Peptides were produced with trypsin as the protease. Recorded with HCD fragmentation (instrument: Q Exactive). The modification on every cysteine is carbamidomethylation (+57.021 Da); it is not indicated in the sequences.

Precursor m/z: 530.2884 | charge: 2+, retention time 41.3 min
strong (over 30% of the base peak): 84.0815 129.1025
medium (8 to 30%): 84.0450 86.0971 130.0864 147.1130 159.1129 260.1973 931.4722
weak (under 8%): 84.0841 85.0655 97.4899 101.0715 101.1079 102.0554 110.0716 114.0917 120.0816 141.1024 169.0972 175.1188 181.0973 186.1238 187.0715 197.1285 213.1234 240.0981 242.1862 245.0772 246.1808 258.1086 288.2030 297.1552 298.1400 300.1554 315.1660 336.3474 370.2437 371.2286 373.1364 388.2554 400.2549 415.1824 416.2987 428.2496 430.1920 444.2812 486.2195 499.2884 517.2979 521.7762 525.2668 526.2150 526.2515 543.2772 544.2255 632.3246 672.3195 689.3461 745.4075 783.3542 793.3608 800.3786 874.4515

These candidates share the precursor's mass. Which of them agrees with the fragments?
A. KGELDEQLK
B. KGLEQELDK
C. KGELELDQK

A - KGELDEQLK. Per candidate, the matched b and y ions number 14 for A, 6 for B and 8 for C.

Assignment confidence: very strong
Peak identities:
84.0450  immonium E-H2O
84.0815  immonium K-NH3
86.0971  immonium L/I
101.0715  immonium Q
101.1079  a1
102.0554  immonium E
129.1025  y1-H2O
130.0864  y1-NH3
147.1130  y1
169.0972  b2-NH3
186.1238  b2
242.1862  y2-H2O
260.1973  y2
297.1552  b3-H2O
298.1400  b3-NH3
300.1554  int(GEL)
315.1660  b3
370.2437  y3-H2O
371.2286  y3-NH3
373.1364  int(DEQ)
388.2554  y3
400.2549  a4
415.1824  int(GELD)
428.2496  b4
486.2195  int(LDEQ)
499.2884  y4-H2O
517.2979  y4
521.7762  precursor-NH3++
525.2668  b5-H2O
526.2515  b5-NH3
543.2772  b5
632.3246  y5
672.3195  b6
745.4075  y6
783.3542  b7-NH3
800.3786  b7
874.4515  y7
931.4722  y8